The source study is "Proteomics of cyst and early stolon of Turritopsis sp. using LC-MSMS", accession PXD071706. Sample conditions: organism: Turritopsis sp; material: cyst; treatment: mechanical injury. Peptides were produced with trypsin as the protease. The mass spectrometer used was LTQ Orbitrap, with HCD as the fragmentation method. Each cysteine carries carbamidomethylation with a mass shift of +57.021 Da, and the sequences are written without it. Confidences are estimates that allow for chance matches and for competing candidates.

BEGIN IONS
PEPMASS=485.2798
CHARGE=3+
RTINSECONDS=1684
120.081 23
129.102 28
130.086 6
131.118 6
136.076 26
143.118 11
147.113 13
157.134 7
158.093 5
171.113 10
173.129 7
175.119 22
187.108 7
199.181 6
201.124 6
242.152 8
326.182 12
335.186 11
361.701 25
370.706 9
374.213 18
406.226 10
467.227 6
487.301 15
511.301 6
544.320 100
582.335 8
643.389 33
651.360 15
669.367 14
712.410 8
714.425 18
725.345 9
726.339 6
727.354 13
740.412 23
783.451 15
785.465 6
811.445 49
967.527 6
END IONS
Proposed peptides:
#1 TRPGVASAAVGLAQR, 99%
Molecular formula: C61H108N22O19; Monoisotopic mass: 1452.8161 Da; Share of listed intensity explained: 73%; Precursor neutral mass: 1452.818 Da
Peak assignments: 143.118: internal VA-CO, 158.093: y1-NH3, 171.113: internal VA, 175.119: y1, 242.152: internal AAV, 326.182: b7-H2O 2+, 335.186: b7 2+, 361.701: b8-H2O 2+, 370.706: b8 2+, 374.213: y3, 406.226: b9 2+, 487.301: y4, 511.301: b5, 544.320: y5, 582.335: b6, 643.389: y6, 651.360: b7-H2O, 669.367: b7, 712.410: a8, 714.425: y7, 740.412: b8, 783.451: a9, 785.465: y8, 811.445: b9, 967.527: b11